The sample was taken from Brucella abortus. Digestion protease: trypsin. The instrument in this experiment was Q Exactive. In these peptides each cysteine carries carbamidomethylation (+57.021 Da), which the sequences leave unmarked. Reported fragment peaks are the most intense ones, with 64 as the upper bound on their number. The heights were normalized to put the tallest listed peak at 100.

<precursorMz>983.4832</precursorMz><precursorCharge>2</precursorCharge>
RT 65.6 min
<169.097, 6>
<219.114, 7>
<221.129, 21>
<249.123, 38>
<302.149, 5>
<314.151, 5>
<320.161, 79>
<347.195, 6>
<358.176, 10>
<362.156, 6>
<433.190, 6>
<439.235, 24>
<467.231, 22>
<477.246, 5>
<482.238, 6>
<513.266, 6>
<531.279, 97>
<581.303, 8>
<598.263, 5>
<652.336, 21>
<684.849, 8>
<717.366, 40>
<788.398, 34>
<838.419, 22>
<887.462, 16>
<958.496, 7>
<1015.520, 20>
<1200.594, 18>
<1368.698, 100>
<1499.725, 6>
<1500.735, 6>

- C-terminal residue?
  Lysine, K.

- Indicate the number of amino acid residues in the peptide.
  The peptide has 19 residues.

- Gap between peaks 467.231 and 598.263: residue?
  That is a gap of 131.032, so it matches methionine (M) (residue mass 131.040).

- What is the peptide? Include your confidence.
  * TFAFMPAGQGAVAWPSAEK (secure, 99%)

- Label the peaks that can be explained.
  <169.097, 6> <PA internal>
<219.114, 7> <FA internal>
<221.129, 21> <a2>
<249.123, 38> <b2>
<302.149, 5> <b3-H2O>
<314.151, 5> <unassigned>
<320.161, 79> <b3>
<347.195, 6> <y3>
<358.176, 10> <unassigned>
<362.156, 6> <unassigned>
<433.190, 6> <unassigned>
<439.235, 24> <a4>
<467.231, 22> <b4>
<477.246, 5> <unassigned>
<482.238, 6> <PAGQGA internal>
<513.266, 6> <y5-H2O>
<531.279, 97> <y5>
<581.303, 8> <unassigned>
<598.263, 5> <b5>
<652.336, 21> <unassigned>
<684.849, 8> <y14^2>
<717.366, 40> <y6>
<788.398, 34> <y7>
<838.419, 22> <unassigned>
<887.462, 16> <y8>
<958.496, 7> <y9>
<1015.520, 20> <y10>
<1200.594, 18> <y12>
<1368.698, 100> <y14>
<1499.725, 6> <y15>
<1500.735, 6> <y15 isotope>

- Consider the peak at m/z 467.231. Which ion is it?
  The annotation at m/z 467.231 is b4, which stands for the first 4 residues (TFAF), charge 1+.

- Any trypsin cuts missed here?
  No.